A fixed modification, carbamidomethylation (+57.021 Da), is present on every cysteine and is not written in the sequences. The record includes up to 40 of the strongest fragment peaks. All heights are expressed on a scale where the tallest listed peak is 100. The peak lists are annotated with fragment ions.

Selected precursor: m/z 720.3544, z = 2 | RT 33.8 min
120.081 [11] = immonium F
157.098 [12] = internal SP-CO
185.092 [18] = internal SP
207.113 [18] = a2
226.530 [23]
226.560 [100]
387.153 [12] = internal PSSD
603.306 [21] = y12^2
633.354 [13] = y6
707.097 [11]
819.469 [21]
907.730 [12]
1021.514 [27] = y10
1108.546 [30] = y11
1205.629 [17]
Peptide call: FSPSSDVSGQTSLK
Reliability: 90%
PTMs: none
Molecular formula: C61H98N16O24
Calculated mass: 1438.6940 Da
Matched intensity: 47%
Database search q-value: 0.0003
Observed mass: 1438.694 Da
Order not fixed by the main ion series: F1-S2, S5-S8, G9-K14

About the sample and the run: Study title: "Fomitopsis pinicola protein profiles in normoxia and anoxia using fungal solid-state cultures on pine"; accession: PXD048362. Source organism: Fomitopsis pinicola. The sample was digested using trypsin. Data were collected on Orbitrap Exploris 480.